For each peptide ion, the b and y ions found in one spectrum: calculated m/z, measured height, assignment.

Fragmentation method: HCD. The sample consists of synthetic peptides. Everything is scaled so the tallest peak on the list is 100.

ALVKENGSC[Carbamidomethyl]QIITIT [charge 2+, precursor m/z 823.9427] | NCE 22
```text
(120.07;1) "y1";
(185.13;4) "b2";
(233.15;18) "y2";
(284.20;7) "b3";
(334.20;28) "y3";
(412.29;3) "b4";
(447.28;15) "y4";
(541.33;4) "b5";
(544.26;17) "b10^2";
(560.37;3) "y5";
(600.81;63) "b11^2";
(655.38;8) "b6";
(657.35;51) "b12^2";
(682.35;1) "y12^2";
(688.42;2) "y6";
(707.87;100) "b13^2";
(712.40;4) "b7";
(731.88;2) "y13^2";
(764.41;30) "b14^2";
(799.43;5) "b8";
(848.45;2) "y7";
(959.46;5) "b9";
(992.51;1) "y9";
(1087.52;11) "b10";
(1200.60;29) "b11";
(1235.59;1) "y11";
(1313.69;54) "b12";
(1363.69;3) "y12";
(1414.74;11) "b13"
```

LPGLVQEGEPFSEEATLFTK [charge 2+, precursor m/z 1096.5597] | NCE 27
```text
(147.11;10) "y1";
(211.14;13) "b2";
(248.16;33) "y2";
(268.17;43) "b3";
(381.25;36) "b4";
(395.23;46) "y3";
(480.32;66) "b5";
(508.31;22) "y4";
(608.38;30) "b6";
(609.36;27) "y5";
(635.32;3) "y11^2";
(680.40;14) "y6";
(737.42;44) "b7";
(792.88;7) "y14^2";
(794.44;12) "b8";
(809.44;9) "y7";
(856.90;4) "y15^2";
(906.44;6) "y16^2";
(923.48;81) "b9";
(938.48;8) "y8";
(991.49;7) "y18^2";
(1025.52;11) "y9";
(1040.02;58) "y19^2";
(1167.60;10) "b11";
(1254.64;5) "b12";
(1269.64;100) "y11";
(1383.68;5) "b13";
(1398.68;11) "y12";
(1455.70;45) "y13";
(1512.72;5) "b14";
(1583.76;3) "b15";
(1584.74;28) "y14";
(1684.81;3) "b16";
(1712.80;21) "y15";
(1811.87;11) "y16"
```

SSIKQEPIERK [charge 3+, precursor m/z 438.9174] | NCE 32
```text
(147.11;5) "y1";
(152.11;4) "y2^2";
(175.07;24) "b2";
(272.66;2) "b5^2";
(288.16;2) "b3";
(303.21;18) "y2";
(321.70;52) "y5^2";
(337.18;4) "b6^2";
(385.71;4) "b7^2";
(416.25;6) "b4";
(432.26;76) "y3";
(450.25;9) "y7^2";
(514.30;57) "y8^2";
(544.31;22) "b5";
(545.34;50) "y4";
(570.84;16) "y9^2";
(614.36;14) "y10^2";
(642.39;100) "y5";
(673.35;41) "b6";
(770.40;2) "b7";
(771.44;24) "y6";
(883.49;2) "b8";
(899.49;29) "y7";
(1027.59;4) "y8"
```

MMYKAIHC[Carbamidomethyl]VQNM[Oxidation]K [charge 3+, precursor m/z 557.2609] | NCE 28
```text
(147.11;38) "y1";
(263.09;28) "b2";
(438.22;8) "b7^2";
(466.71;10) "y7^2";
(518.23;13) "b8^2";
(558.77;10) "y9^2";
(622.82;20) "y10^2";
(635.32;8) "y5";
(704.35;100) "y11^2";
(738.37;29) "b6";
(769.87;63) "y12^2";
(795.35;22) "y6";
(932.41;8) "y7"
```

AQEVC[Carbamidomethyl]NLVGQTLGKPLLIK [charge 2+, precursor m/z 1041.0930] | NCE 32
```text
(147.11;8) "y1";
(200.10;44) "b2";
(260.20;15) "y2";
(329.15;55) "b3";
(373.28;10) "y3";
(428.21;18) "b4";
(583.42;74) "y5";
(588.24;8) "b5";
(690.45;2) "y13^2";
(702.29;3) "b6";
(711.51;6) "y6";
(768.53;28) "y7";
(815.37;27) "b7";
(827.49;4) "y15^2";
(877.02;7) "y16^2";
(881.62;15) "y8";
(914.44;13) "b8";
(941.55;5) "y17^2";
(982.67;26) "y9";
(1110.72;10) "y10";
(1167.75;100) "y11";
(1266.81;56) "y12";
(1379.90;14) "y13";
(1493.94;15) "y14";
(1498.77;2) "b14";
(1653.97;16) "y15";
(1753.04;4) "y16"
```

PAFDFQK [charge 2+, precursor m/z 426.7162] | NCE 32
```text
(147.11;92) "y1";
(169.10;83) "b2";
(275.17;30) "y2";
(422.24;42) "y3";
(431.19;53) "b4";
(537.27;28) "y4";
(684.34;55) "y5";
(755.37;100) "y6"
```

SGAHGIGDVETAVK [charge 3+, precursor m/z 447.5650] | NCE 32
```text
(145.06;7) "b2";
(147.11;38) "y1";
(177.08;1) "b4^2";
(209.64;2) "y4^2";
(246.18;30) "y2";
(262.13;1) "b6^2";
(317.22;20) "y3";
(323.69;2) "y6^2";
(348.16;13) "b8^2";
(353.16;21) "b4";
(410.18;26) "b5";
(418.27;49) "y4";
(462.21;2) "b10^2";
(523.26;24) "b6";
(547.31;58) "y5";
(563.30;5) "y11^2";
(580.28;13) "b7";
(598.82;1) "y12^2";
(627.33;3) "y13^2";
(646.38;13) "y6";
(695.31;100) "b8";
(761.40;5) "y7";
(794.38;18) "b9";
(818.43;6) "y8";
(923.42;4) "b10";
(931.51;1) "y9";
(988.53;2) "y10";
(1095.51;1) "b12"
```

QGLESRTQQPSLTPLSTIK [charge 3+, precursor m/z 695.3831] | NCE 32
```text
(147.11;34) "y1";
(186.09;21) "b2";
(260.20;14) "y2";
(299.17;23) "b3";
(329.71;14) "y6^2";
(361.24;9) "y3";
(380.23;3) "y7^2";
(386.70;7) "b7^2";
(428.21;9) "b4";
(448.28;19) "y4";
(450.73;6) "b8^2";
(514.76;10) "b9^2";
(528.82;36) "y10^2";
(561.36;5) "y5";
(658.41;100) "y6";
(663.34;8) "b12^2";
(671.35;4) "b6";
(713.87;4) "b13^2";
(759.46;46) "y7";
(772.39;5) "b7";
(828.97;33) "y15^2";
(893.49;38) "y16^2";
(900.45;18) "b8";
(950.03;20) "y17^2";
(959.58;25) "y9";
(978.54;25) "y18^2";
(1028.51;17) "b9";
(1056.63;77) "y10"
```

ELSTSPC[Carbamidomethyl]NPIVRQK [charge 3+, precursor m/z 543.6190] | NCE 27
```text
(147.11;1) "y1";
(216.14;2) "y3^2";
(243.13;7) "b2";
(370.74;4) "y6^2";
(427.76;2) "y7^2";
(431.27;4) "y3";
(507.78;4) "y8^2";
(530.34;6) "y4";
(556.31;100) "y9^2";
(599.82;64) "y10^2";
(643.42;1) "y5";
(650.35;28) "y11^2";
(693.86;74) "y12^2";
(740.48;11) "y6";
(750.40;3) "y13^2";
(854.52;6) "y7";
(1014.55;2) "y8";
(1111.60;2) "y9"
```

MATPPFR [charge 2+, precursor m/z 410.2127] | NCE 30
```text
(175.12;13) "y1";
(203.08;35) "b2";
(258.65;43) "y4^2";
(304.13;14) "b3";
(309.17;3) "y5^2";
(322.19;4) "y2";
(419.24;62) "y3";
(516.29;100) "y4";
(617.34;43) "y5";
(688.38;51) "y6"
```

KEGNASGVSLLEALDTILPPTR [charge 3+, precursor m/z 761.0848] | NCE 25
```text
(175.12;1) "y1";
(235.64;1) "y4^2";
(429.21;2) "b4";
(470.27;100) "y4";
(500.25;1) "b5";
(528.79;2) "b11^2";
(583.36;23) "y5";
(593.31;7) "b12^2";
(628.83;11) "b13^2";
(685.37;7) "b14^2";
(696.44;8) "y6";
(742.88;6) "b15^2";
(743.37;9) "b8";
(793.41;19) "b16^2";
(797.49;6) "y7";
(849.95;5) "b17^2";
(906.49;6) "b18^2";
(912.51;13) "y8";
(943.48;4) "b10";
(1025.60;4) "y9";
(1056.57;3) "b11";
(1185.61;2) "b12";
(1225.68;3) "y11";
(1256.65;2) "b13"
```